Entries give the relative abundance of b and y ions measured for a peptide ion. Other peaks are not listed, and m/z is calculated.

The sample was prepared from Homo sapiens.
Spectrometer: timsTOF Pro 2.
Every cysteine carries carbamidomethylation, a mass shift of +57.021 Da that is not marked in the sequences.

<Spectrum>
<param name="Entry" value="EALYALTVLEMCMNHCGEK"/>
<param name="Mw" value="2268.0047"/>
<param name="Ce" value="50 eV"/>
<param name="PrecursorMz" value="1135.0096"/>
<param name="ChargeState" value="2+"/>
<m_z>548.271 630.266 661.356 744.309 861.472 1035.380 1103.598 1166.421 1295.464 1408.548 1608.664</m_z>
<rel>100 33 100 33 73 33 33 73 73 90 40</rel>
<label>"b5" "y5" "b6" "y6" "b8" "y8" "b10" "y9" "y10" "y11" "y13"</label>
</Spectrum>

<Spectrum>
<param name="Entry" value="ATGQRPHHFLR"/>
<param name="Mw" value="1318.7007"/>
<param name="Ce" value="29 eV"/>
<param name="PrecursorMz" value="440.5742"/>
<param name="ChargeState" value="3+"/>
<m_z>175.119 286.669 288.203 306.167 355.198 403.725 435.271 443.226 481.775 514.273 545.805 572.330 573.302 574.315 624.839 709.389 748.385 806.442</m_z>
<rel>9 19 9 11 15 39 37 14 25 10 23 76 10 100 39 14 16 57</rel>
<label>"y1" "y4²⁺" "y2" "b6²⁺" "y5²⁺" "y6²⁺" "y3" "b8²⁺" "y7²⁺" "b5" "y8²⁺" "y4" "b10²⁺" "y9²⁺" "y10²⁺" "y5" "b7" "y6"</label>
</Spectrum>

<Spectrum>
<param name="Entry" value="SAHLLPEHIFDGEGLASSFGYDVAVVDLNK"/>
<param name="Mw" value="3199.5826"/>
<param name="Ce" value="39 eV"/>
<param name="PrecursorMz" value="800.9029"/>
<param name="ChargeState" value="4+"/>
<m_z>261.156 296.135 374.240 409.219 443.233 489.267 522.303 588.335 630.822 659.333 670.348 687.404 723.854 748.399 752.365 758.441 808.907 844.426 857.509 885.458 887.942 972.536 998.542 1033.503 1135.599 1172.548 1192.621 1222.082 1317.659 1339.689 1687.844</m_z>
<rel>6 52 44 47 15 29 13 100 12 40 60 12 26 41 34 56 14 38 6 32 23 12 21 7 28 55 20 13 8 13 6</rel>
<label>"y2" "b3" "y3" "b4" "b8²⁺" "y4" "b5" "y5" "b11²⁺" "b12²⁺" "y12²⁺" "y6" "b13²⁺" "b7" "b14²⁺" "y7" "b15²⁺" "b16²⁺" "y8" "b8" "b17²⁺" "y9" "b9" "b20²⁺" "y10" "b22²⁺" "y11" "b23²⁺" "b12" "y12" "b16"</label>
</Spectrum>